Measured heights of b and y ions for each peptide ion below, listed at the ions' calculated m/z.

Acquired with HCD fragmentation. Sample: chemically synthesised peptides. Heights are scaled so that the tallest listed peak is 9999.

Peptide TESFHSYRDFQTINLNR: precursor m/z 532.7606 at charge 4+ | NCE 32
1270.549 <151> <b10>; 1008.453 <83> <b8>; 1005.548 <77> <y8>; 832.419 <605> <y13²⁺>; 763.889 <1496> <y12²⁺>; 750.331 <1658> <b12²⁺>; 730.421 <660> <y6>; 720.373 <401> <y11²⁺>; 699.807 <3125> <b11²⁺>; 689.289 <123> <b6>
676.329 <383> <y16³⁺>; 635.778 <958> <b10²⁺>; 633.315 <588> <y15³⁺>; 629.373 <1163> <y5>; 604.304 <199> <y14³⁺>; 602.257 <244> <b5>; 576.266 <119> <b14³⁺>; 562.244 <506> <b9²⁺>; 555.281 <1191> <y13³⁺>; 516.289 <9999> <y4>
466.874 <285> <b11³⁺>; 465.198 <78> <b4>; 402.246 <1661> <y3>; 318.130 <334> <b3>; 315.190 <72> <y5²⁺>; 301.632 <111> <b5²⁺>; 289.162 <833> <y2>; 258.648 <106> <y4²⁺>; 231.098 <1527> <b2>; 201.627 <53> <y3²⁺>
175.119 <1047> <y1>

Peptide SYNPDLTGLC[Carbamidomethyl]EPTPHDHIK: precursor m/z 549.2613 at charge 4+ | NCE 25
1073.537 <194> <y9>; 961.463 <185> <b9>; 944.495 <4279> <y8>; 866.920 <507> <y15²⁺>; 848.378 <1669> <b8>; 847.442 <322> <y7>; 809.406 <918> <y14²⁺>; 791.357 <202> <b7>; 752.864 <4423> <y13²⁺>; 746.394 <2612> <y6>
702.340 <9623> <y12²⁺>; 690.309 <2500> <b6>; 673.830 <2103> <y11²⁺>; 648.648 <1150> <y17³⁺>; 617.288 <9999> <y10²⁺>; 610.633 <1683> <y16³⁺>; 577.225 <2342> <b5>; 537.272 <727> <y9²⁺>; 512.283 <133> <y4>; 502.245 <1680> <y13³⁺>
472.751 <3449> <y8²⁺>; 468.563 <524> <y12³⁺>; 462.198 <358> <b4>; 449.556 <484> <y11³⁺>; 411.861 <1385> <y10³⁺>; 397.256 <869> <y3>; 373.701 <1072> <y6²⁺>; 365.146 <1599> <b3>; 260.197 <444> <y2>; 251.103 <2666> <b2>
147.113 <575> <y1>

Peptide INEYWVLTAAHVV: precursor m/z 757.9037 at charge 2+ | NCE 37
1158.631 <362> <y10>; 995.567 <1346> <y9>; 809.488 <1467> <y8>; 805.388 <347> <b6>; 710.420 <2739> <y7>; 706.320 <501> <b5>; 597.336 <2091> <y6>; 520.240 <414> <b4>; 496.288 <1626> <y5>; 425.251 <2070> <y4>
357.177 <7641> <b3>; 354.214 <5712> <y3>; 228.134 <9999> <b2>; 217.155 <561> <y2>; 118.086 <276> <y1>

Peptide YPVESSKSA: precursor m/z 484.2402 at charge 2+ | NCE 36
804.410 <2715> <y8>; 791.393 <329> <b7>; 707.357 <6884> <y7>; 663.298 <166> <b6>; 608.289 <9999> <y6>; 576.266 <337> <b5>; 489.234 <1327> <b4>; 479.246 <5082> <y5>; 439.716 <134> <b8²⁺>; 402.709 <7177> <y8²⁺>
392.214 <2286> <y4>; 360.192 <969> <b3>; 354.182 <453> <y7²⁺>; 305.182 <3701> <y3>; 261.123 <5273> <b2>; 177.087 <6069> <y2>

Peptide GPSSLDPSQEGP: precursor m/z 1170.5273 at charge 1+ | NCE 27
1055.464 <1687> <b11>; 998.443 <3137> <b10>; 869.400 <1532> <b9>; 842.389 <319> <y8>; 741.341 <957> <b8>; 729.305 <1573> <y7>; 614.278 <9999> <y6>; 557.257 <1256> <b6>; 517.225 <273> <y5>; 430.193 <220> <y4>

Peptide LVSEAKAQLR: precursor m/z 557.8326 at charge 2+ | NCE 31
1001.574 <400> <y9>; 940.546 <63> <b9>; 902.505 <9999> <y8>; 827.462 <56> <b8>; 815.473 <1367> <y7>; 699.404 <70> <b7>; 686.431 <3117> <y6>; 615.394 <2195> <y5>; 501.291 <3022> <y9²⁺>; 500.271 <187> <b5>
487.299 <2330> <y4>; 451.756 <8070> <y8²⁺>; 429.234 <305> <b4>; 416.262 <429> <y3>; 408.240 <325> <y7²⁺>; 343.719 <1070> <y6²⁺>; 308.200 <197> <y5²⁺>; 300.192 <413> <b3>; 288.203 <179> <y2>; 213.160 <2416> <b2>
175.119 <698> <y1>

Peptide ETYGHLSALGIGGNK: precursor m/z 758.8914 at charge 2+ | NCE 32
1370.670 <488> <b14>; 1286.685 <653> <y13>; 1256.627 <182> <b13>; 1199.605 <510> <b12>; 1142.584 <856> <b11>; 1123.622 <2165> <y12>; 1066.600 <1676> <y11>; 1029.500 <2158> <b10>; 972.479 <1244> <b9>; 929.541 <5961> <y10>
859.394 <1389> <b8>; 816.457 <9999> <y9>; 788.357 <796> <b7>; 729.425 <2402> <y8>; 701.325 <2719> <b6>; 694.370 <1632> <y14²⁺>; 658.388 <2088> <y7>; 643.846 <2322> <y13²⁺>; 588.241 <3130> <b5>; 562.315 <1761> <y12²⁺>
545.304 <5009> <y6>; 533.804 <3403> <y11²⁺>; 488.283 <1407> <y5>; 375.199 <6288> <y4>; 318.177 <1885> <y3>; 261.156 <1595> <y2>; 231.098 <735> <b2>; 147.113 <1621> <y1>

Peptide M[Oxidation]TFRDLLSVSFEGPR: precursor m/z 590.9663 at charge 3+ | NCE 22
1166.587 <168> <b10>; 1079.555 <882> <b9>; 991.521 <417> <y9>; 980.487 <1805> <b8>; 893.455 <2257> <b7>; 878.437 <3845> <y8>; 812.428 <123> <y14²⁺>; 791.405 <1806> <y7>; 780.371 <2693> <b6>; 761.904 <394> <y13²⁺>
750.364 <81> <b13²⁺>; 721.853 <376> <b12²⁺>; 692.336 <9999> <y6>; 667.287 <303> <b5>; 657.332 <160> <b11²⁺>; 605.304 <3838> <y5>; 583.797 <1787> <b10²⁺>; 540.281 <402> <b9²⁺>; 496.264 <370> <y9²⁺>; 490.747 <2193> <b8²⁺>
458.236 <2474> <y4>; 447.231 <1650> <b7²⁺>; 439.722 <926> <y8²⁺>; 396.206 <951> <y7²⁺>; 390.689 <1582> <b6²⁺>; 346.672 <749> <y6²⁺>; 334.147 <232> <b5²⁺>; 329.193 <2136> <y3>; 303.156 <517> <y5²⁺>; 272.172 <393> <y2>
249.090 <222> <b2>; 175.119 <157> <y1>

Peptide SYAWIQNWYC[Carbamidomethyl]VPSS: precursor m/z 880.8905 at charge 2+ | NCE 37
1049.484 <177> <b8>; 863.405 <200> <b7>; 621.303 <475> <b5>; 508.219 <1208> <b4>; 389.203 <720> <y4>; 322.140 <2007> <b3>; 290.135 <9999> <y3>; 251.103 <1800> <b2>; 193.082 <1575> <y2>

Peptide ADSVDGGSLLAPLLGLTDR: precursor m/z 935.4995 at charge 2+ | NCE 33
1596.896 <30> <y16>; 1497.827 <1500> <y15>; 1479.805 <126> <b16>; 1382.800 <1578> <y14>; 1325.779 <871> <y13>; 1268.757 <1254> <y12>; 1181.725 <2048> <y11>; 1068.641 <5082> <y10>; 986.479 <116> <b11>; 955.557 <7001> <y9>
915.442 <192> <b10>; 884.520 <9999> <y8>; 802.358 <365> <b9>; 787.467 <240> <y7>; 689.274 <341> <b8>; 674.383 <809> <y6>; 602.242 <230> <b7>; 561.299 <1970> <y5>; 545.220 <89> <b6>; 504.278 <270> <y4>
488.199 <446> <b5>; 391.194 <584> <y3>; 373.172 <270> <b4>; 290.146 <206> <y2>; 274.103 <1622> <b3>; 187.071 <679> <b2>; 175.119 <1495> <y1>

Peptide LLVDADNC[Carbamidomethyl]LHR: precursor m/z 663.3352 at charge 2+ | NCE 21
1151.551 <1363> <b10>; 1099.495 <4892> <y9>; 1000.427 <5239> <y8>; 885.400 <1947> <y7>; 814.362 <2085> <y6>; 699.336 <1559> <y5>; 627.335 <755> <b6>; 606.793 <2165> <y10²⁺>; 585.293 <537> <y4>; 550.251 <9999> <y9²⁺>
500.717 <1495> <y8²⁺>; 443.203 <687> <y7²⁺>; 441.271 <1337> <b4>; 425.262 <449> <y3>; 326.244 <1034> <b3>; 312.178 <1374> <y2>; 227.175 <5541> <b2>; 175.119 <1540> <y1>